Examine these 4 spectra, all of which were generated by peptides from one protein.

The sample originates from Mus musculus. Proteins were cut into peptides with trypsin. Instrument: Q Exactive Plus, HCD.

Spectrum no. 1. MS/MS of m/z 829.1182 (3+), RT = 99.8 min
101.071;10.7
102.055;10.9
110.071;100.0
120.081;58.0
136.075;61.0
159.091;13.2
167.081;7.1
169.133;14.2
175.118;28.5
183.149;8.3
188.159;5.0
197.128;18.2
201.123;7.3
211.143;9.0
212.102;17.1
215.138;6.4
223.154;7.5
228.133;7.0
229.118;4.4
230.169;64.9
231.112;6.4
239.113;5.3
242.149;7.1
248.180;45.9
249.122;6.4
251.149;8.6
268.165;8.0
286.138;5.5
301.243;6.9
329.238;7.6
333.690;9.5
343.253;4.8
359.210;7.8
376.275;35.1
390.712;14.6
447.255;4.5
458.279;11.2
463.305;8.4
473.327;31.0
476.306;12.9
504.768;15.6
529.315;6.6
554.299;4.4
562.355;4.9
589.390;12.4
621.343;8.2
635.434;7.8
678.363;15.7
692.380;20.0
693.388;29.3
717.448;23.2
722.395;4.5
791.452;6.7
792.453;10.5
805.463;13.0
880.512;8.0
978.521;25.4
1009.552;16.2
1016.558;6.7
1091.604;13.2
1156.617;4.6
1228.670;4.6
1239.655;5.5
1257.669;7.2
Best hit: (+229.16)-VFLQYEFTHLGLDLYLER (fairly confident, 90%)
Labelled peaks:
101.071,imm. Q
102.055,imm. E
110.071,imm. H
120.081,imm. F
136.075,imm. Y
175.118,y1+
201.123,internal LD-CO
223.154,internal HL-CO
229.118,internal LD
230.169,intact tag
231.112,internal FT-H2O
239.113,internal TH
242.149,internal LQ
249.122,internal FT
251.149,internal HL
286.138,internal GLD
301.243,a1+
329.238,b1+
476.306,b2+
589.390,b3+
693.388,y5+
717.448,b4+
880.512,b5+
978.521,y8+
1009.552,b6+
1091.604,y9+
1156.617,b7+
1228.670,y10+
1239.655,b8-H2O+
1257.669,b8+

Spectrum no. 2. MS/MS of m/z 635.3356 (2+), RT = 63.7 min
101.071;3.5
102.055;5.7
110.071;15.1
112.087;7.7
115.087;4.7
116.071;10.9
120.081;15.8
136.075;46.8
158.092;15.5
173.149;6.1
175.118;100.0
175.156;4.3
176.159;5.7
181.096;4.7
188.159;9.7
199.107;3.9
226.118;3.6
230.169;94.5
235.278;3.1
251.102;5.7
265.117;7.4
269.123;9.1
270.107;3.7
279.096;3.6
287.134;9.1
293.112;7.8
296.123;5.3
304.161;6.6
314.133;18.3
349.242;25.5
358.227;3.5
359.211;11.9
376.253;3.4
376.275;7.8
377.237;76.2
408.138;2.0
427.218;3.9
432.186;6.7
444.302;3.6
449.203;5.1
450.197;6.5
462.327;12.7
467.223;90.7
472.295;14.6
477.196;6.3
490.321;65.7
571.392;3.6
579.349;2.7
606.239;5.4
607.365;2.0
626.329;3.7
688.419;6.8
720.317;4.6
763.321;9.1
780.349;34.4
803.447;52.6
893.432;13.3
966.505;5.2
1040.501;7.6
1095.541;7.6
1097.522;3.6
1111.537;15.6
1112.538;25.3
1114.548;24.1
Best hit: (+229.16)-FLPTDYER (confident, 99%)
Labelled peaks:
102.055,imm. E
112.087,imm. R-NH3
120.081,imm. F
136.075,imm. Y
158.092,y1-NH3+
175.118,y1+
181.096,internal PT-H2O
199.107,internal PT
230.169,intact tag
251.102,internal DY-CO
265.117,internal YE-CO
279.096,internal DY
287.134,y2-NH3+
293.112,internal YE
296.123,internal PTD-H2O
304.161,y2+
314.133,internal PTD
349.242,a1+
377.237,b1+
408.138,internal DYE
427.218,internal LPTD
450.197,y3-NH3+
462.327,a2+
467.223,y3+
477.196,internal PTDY
490.321,b2+
606.239,internal PTDYE
626.329,p-H2O++
688.419,b4+
763.321,y6-NH3+
780.349,y6+
803.447,b5+
893.432,y7+
966.505,b6+

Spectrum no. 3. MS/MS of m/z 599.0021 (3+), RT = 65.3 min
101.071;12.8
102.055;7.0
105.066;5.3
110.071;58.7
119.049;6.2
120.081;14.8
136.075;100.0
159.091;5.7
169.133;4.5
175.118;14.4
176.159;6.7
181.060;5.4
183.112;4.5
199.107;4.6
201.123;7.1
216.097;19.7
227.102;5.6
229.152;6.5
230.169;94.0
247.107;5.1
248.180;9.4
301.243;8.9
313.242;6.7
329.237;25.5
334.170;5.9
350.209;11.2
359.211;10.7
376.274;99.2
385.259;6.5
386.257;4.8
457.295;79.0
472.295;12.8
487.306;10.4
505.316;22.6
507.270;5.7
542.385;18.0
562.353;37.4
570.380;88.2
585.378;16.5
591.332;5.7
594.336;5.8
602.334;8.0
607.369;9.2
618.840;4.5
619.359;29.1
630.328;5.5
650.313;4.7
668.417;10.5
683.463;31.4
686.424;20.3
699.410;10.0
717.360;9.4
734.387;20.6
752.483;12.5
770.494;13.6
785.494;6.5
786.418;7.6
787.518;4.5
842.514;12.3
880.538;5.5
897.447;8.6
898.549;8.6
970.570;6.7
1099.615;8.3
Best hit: (+229.16)-VQLLSQYDNEK(+229.16) (confident, 99%)
Labelled peaks:
101.071,imm. Q
102.055,imm. E
136.075,imm. Y
183.112,internal LS-H2O
201.123,internal LS
216.097,internal SQ
230.169,intact tag
301.243,a1+
329.237,b1+
376.274,y1+
457.295,b2+
487.306,y2-H2O+
505.316,y2+
542.385,a3+
570.380,b3+
602.334,y3-NH3+
619.359,y3+
683.463,b4+
717.360,y4-NH3+
734.387,y4+
752.483,b5-H2O+
770.494,b5+
880.538,b6-H2O+
897.447,y5+
898.549,b6+

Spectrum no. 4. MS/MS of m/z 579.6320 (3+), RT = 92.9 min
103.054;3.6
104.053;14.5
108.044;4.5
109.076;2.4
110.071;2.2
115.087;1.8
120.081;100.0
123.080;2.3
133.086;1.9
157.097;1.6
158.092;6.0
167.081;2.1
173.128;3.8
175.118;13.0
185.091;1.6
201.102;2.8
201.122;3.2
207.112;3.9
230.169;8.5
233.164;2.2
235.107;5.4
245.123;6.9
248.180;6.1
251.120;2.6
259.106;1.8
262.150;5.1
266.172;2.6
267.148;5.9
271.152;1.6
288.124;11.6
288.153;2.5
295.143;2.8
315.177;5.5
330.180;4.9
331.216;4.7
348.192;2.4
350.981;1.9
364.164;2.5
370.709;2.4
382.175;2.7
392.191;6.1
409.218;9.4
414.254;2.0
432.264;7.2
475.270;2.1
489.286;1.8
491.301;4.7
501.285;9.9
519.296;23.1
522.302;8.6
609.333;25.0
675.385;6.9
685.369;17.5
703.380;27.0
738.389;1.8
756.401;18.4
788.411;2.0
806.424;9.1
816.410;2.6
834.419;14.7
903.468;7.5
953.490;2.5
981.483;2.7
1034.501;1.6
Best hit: (+229.16)-TTSPSMFFSLFSR (confident, 99%)
Labelled peaks:
104.053,imm. M
120.081,imm. F
157.097,internal SP-CO
158.092,y1-NH3+
167.081,internal SP-H2O
173.128,internal SL-CO
175.118,y1+
185.091,internal SP
201.122,internal SL
207.112,internal FS-CO
230.169,intact tag
235.107,internal FS
245.123,y2-NH3+
262.150,y2+
267.148,internal FF-CO
295.143,internal FF
330.180,internal FSL-H2O
331.216,b1+
348.192,internal FSL
364.164,internal FFS-H2O
382.175,internal FFS
392.191,y3-NH3+
409.218,y3+
414.254,b2-H2O+
432.264,b2+
491.301,a3+
501.285,b3-H2O+
519.296,b3+
522.302,y4+
609.333,y5+
675.385,a5+
685.369,b5-H2O+
703.380,b5+
738.389,y6-H2O+
756.401,y6+
806.424,a6+
816.410,b6-H2O+
834.419,b6+
903.468,y7+
953.490,a7+
981.483,b7+
1034.501,y8+

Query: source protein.
Formin-like protein 1 (Fmnl1, Q9JL26).

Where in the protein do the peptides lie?
VQLLSQYDNEK (53-63), VFLQYEFTHLGLDLYLER (343-360), FLPTDYER (750-757), TTSPSMFFSLFSR (975-987).

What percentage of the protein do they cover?
Of the 1094 residues in the protein, the peptides cover 50, or 5%.